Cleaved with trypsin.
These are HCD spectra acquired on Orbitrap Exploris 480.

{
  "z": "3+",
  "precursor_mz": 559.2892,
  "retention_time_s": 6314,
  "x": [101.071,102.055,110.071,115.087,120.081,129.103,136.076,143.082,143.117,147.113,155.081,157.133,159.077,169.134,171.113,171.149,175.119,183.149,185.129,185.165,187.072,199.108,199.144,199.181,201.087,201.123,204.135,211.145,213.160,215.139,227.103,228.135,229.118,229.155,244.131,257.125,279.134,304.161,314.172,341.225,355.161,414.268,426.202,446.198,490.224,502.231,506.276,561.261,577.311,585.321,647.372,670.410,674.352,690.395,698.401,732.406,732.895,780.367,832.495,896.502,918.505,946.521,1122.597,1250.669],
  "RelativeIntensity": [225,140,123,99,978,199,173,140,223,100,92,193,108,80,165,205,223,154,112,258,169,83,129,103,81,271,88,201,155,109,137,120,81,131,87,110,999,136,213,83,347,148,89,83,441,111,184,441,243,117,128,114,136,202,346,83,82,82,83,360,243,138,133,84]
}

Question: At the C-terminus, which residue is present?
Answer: Y, that is, tyrosine.

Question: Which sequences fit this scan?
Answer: AIRPM[+15.9949]LPTPEQFPY, 99%

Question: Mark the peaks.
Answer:
101.071 imm. Q
102.055 imm. E
120.081 imm. F
136.076 imm. Y
157.133 a2
185.129 b2
279.134 y2
341.225 b3
355.161 int(PEQ)
426.202 y3
502.231 int(PEQF)
585.321 b5
670.410 a6
698.401 b6
780.367 y6
896.502 b8
1122.597 b10
1250.669 b11

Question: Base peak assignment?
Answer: Peak at m/z 279.134, assigned y2: the last 2 residues (PY), charge 1+.

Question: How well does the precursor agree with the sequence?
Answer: Theoretical m/z = 559.2886, thus error = +1.1 ppm.

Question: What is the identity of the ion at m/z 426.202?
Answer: The annotation at m/z 426.202 is y3, which stands for the last 3 residues (FPY), charge 1+.